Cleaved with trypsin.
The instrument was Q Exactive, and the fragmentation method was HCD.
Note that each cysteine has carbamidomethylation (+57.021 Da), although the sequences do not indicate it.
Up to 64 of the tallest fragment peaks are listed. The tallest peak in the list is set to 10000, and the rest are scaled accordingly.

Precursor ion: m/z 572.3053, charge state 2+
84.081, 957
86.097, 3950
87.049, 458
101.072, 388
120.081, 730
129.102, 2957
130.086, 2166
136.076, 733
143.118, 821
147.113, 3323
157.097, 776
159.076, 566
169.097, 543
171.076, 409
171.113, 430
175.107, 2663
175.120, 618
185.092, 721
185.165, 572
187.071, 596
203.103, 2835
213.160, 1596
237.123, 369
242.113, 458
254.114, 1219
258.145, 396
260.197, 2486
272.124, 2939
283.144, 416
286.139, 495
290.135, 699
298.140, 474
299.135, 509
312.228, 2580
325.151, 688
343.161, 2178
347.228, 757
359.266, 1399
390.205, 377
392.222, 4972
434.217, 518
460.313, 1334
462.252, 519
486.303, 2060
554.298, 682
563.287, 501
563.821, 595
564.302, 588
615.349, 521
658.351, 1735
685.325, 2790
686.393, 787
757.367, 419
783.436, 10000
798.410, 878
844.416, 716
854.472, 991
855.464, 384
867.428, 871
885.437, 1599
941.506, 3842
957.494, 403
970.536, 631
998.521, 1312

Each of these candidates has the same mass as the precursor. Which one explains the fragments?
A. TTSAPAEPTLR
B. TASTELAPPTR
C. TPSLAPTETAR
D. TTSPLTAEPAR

TTSAPAEPTLR, candidate A. The b and y ions that match come to 9 for A, 3 for B, 2 for C and 5 for D.

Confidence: near certain, 99%
Peak labels:
mz,ion
175.120,y1+
486.303,y4+
615.349,y5+
783.436,y7+
392.222,y7++
854.472,y8+
941.506,y9+
203.103,b2+
290.135,b3+
462.252,y9-H2O++
185.092,b2-H2O+
272.124,b3-H2O+
343.161,b4-H2O+
175.107,a2+
159.076,internal SA
169.097,internal AP
298.140,internal PAE
86.097,imm(L/I)